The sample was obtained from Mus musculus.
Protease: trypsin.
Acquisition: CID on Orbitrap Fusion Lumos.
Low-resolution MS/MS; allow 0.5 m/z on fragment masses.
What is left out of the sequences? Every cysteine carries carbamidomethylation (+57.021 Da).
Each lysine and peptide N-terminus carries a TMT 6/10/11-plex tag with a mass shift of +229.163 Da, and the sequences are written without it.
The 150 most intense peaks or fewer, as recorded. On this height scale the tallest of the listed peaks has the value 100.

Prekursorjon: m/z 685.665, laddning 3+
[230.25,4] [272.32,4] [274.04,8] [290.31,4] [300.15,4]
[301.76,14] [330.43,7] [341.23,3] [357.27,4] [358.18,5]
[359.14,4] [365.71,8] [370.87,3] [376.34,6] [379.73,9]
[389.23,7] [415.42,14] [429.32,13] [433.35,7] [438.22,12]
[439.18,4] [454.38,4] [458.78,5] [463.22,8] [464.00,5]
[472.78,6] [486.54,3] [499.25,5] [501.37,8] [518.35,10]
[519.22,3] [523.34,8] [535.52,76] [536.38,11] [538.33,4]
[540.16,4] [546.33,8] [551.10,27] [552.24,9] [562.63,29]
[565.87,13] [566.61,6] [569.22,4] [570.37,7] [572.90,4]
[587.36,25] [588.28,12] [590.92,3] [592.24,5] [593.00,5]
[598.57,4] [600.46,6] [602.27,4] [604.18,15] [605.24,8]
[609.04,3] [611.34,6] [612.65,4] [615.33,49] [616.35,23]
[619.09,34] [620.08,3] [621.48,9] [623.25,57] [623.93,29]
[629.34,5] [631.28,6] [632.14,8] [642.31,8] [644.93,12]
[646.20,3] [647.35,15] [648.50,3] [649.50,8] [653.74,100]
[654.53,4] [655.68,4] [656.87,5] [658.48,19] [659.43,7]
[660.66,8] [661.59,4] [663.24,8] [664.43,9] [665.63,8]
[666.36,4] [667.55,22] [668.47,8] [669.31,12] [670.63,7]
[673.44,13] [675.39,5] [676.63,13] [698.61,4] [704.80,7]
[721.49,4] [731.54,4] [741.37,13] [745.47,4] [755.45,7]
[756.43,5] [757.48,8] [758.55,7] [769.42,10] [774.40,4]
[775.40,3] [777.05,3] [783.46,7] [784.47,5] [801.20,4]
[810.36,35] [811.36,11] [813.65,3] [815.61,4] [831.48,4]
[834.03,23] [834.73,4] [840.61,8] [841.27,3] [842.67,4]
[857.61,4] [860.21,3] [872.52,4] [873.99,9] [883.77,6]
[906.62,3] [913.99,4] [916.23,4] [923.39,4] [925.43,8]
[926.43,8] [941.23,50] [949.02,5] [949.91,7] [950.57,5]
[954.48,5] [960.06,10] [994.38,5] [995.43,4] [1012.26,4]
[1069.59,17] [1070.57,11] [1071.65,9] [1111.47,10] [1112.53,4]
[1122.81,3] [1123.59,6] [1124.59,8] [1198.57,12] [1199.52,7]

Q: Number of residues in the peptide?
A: 16 amino acid residues.

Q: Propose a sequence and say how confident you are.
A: {"RSEGVVSGEDYEEVDR": 0.99}

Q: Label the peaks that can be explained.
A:
389.23	y3
518.35	y4
647.35	y5
810.36	y6
925.43	y7
1111.47	y9
1198.57	y10
602.27	b3
301.76	b3^2
379.73	b5^2
857.61	b6
429.32	b6^2
501.37	b8^2
565.87	b9^2
623.25	b10^2
769.42	b12^2
834.03	b13^2
941.23	b15^2
741.37	b5-NH3
519.22	y4 13C
648.50	y5 13C
811.36	y6 13C
1112.53	y9 13C
1199.52	y10 13C

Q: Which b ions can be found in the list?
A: b3, b5, b6, b8, b9, b10, b12, b13 and b15.